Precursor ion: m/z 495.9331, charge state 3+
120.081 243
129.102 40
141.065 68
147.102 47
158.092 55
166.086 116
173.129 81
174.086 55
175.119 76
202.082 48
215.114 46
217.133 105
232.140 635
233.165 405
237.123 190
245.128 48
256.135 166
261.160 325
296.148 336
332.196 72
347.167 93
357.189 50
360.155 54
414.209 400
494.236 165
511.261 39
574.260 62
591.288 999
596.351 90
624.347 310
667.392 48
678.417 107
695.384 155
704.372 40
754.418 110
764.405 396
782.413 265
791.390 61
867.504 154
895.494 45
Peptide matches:
1. RAEGPLASLPFDGR (99%)
Modified residues: none | Molecular formula: C65H104N20O20 | Calculated monoisotopic mass: 1484.7736 Da | Backbone bonds with an ion: 11 of 13 | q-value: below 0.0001 | Neutral mass: 1484.777 Da | Order taken from the database: R1-E3
Peaks accounted for: 591.288 y5 | 232.140 y2 | 414.209 b4 | 764.405 b8-18 | 296.148 y5(2+) | 624.347 b6 | 782.413 b8 | 120.081 imm F | 256.135 b5(2+) | 494.236 y4 | 695.384 b7 | 867.504 a9 | 754.418 a8 | 217.133 int. PF-28 | 347.167 y3 | 596.351 a6 | 175.119 y1 | 574.260 y5-17 | 158.092 y1-17 | 174.086 y3(2+) | 360.155 int. PFD | 357.189 b3 | 245.128 int. PF | 667.392 a7 | 215.114 y2-17 | 895.494 b9 | 704.372 y6 | 511.261 b5

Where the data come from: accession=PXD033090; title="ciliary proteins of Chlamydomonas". In terms of species, the sample is from Chlamydomonas reinhardtii. Experimental condition: strain: 21gr (CC-1690, mt+); genotype: wild type; material: cilia. The digest was prepared with trypsin. The spectra come from Q Exactive HF, and fragmentation was by HCD.